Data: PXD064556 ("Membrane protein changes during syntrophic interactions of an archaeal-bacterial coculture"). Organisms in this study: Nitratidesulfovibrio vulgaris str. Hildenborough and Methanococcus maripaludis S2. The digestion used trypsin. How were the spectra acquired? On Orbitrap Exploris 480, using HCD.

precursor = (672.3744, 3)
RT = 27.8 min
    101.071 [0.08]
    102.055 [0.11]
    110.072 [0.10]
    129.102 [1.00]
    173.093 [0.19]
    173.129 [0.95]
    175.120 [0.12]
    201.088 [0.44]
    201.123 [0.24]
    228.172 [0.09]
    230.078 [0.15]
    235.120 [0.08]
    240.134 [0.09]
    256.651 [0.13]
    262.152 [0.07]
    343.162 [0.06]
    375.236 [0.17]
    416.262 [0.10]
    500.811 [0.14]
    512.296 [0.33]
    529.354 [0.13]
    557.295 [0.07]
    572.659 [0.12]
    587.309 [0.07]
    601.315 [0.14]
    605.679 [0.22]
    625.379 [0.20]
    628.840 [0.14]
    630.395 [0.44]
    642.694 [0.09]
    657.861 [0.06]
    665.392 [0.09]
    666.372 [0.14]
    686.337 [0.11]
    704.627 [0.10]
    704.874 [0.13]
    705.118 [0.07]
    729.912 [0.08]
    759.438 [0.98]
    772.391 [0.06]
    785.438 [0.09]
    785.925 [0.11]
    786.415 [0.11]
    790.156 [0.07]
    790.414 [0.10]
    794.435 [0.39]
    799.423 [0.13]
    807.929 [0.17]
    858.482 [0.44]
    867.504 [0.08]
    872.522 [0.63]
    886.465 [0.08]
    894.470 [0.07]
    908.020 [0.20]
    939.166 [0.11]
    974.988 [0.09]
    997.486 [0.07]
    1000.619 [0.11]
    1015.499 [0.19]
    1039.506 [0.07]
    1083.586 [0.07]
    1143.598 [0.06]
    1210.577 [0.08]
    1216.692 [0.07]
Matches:
1) AEVKEELSEKIETLQLR - confident, 99%
Elemental formula: C87H151N23O31 | Error: +3.3 ppm | Share of listed intensity explained: 62% | Bonds covered: 12 of 16 | Protein match: Prefoldin subunit beta (pfdB, Q6M0M5) | Taxon: Methanococcus maripaludis
Assigned peaks: Q immonium 101.07, E immonium 102.06, a2 173.09, LS-CO internal 173.13, y1 175.12, b2 201.09, LS internal 201.12, VK internal 228.17, y3 416.26, y8^2 500.81, b5 557.30, y14^3 572.66, y15^3 605.68, b11^2 628.84, y5 630.40, y11^2 665.39, prec-H2O^3 666.37, b6 686.34, y12^2 729.91, y6 759.44, y13-NH3^2 785.93, y13^2 794.44, b7 799.42, y14^2 858.48, y7 872.52, y15^2 908.02, b9-H2O 997.49, y8 1000.62, b9 1015.50, b10 1143.60, y10 1216.69